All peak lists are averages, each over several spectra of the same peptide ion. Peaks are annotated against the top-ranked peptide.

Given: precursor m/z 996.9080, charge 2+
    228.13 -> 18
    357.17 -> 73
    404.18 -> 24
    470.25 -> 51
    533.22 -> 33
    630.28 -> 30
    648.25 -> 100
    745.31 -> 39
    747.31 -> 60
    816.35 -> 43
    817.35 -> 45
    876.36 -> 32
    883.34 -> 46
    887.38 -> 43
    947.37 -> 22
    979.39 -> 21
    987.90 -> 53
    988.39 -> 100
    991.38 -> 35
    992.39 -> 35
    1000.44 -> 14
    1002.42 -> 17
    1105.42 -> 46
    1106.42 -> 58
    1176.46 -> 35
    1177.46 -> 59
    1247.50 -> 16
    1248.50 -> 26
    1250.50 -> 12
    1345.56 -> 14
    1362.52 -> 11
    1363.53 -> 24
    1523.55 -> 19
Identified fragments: {"648.25": "y5", "988.39": "precursor-17^2", "357.17": "b3", "747.31": "y6", "1177.46": "y10", "1106.42": "y9", "987.90": "precursor-18^2", "470.25": "b4", "883.34": "y15^2", "817.35": "b7 iso1", "816.35": "b7", "887.38": "b8", "745.31": "b6", "992.39": "y8 iso1", "991.38": "y8", "533.22": "y4", "876.36": "y7", "630.28": "b5", "1248.50": "y11", "1363.53": "y12", "404.18": "y3", "947.37": "y16^2", "1523.55": "y13", "228.13": "b2", "1002.42": "b9", "1345.56": "b12"}
Proposed sequence: VQELC[+57.0215]DAAN[+0.9840]DEVDENDR
Assignment confidence: 99%
Modifications: carbamidomethylation on C5 and deamidation on N9; Matched intensity: 88%; Backbone bonds with an ion: 14 of 16; Order not fixed by the main ion series: N15-R17

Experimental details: The sample was sourced from Zea mays. Precursors were fragmented using CID.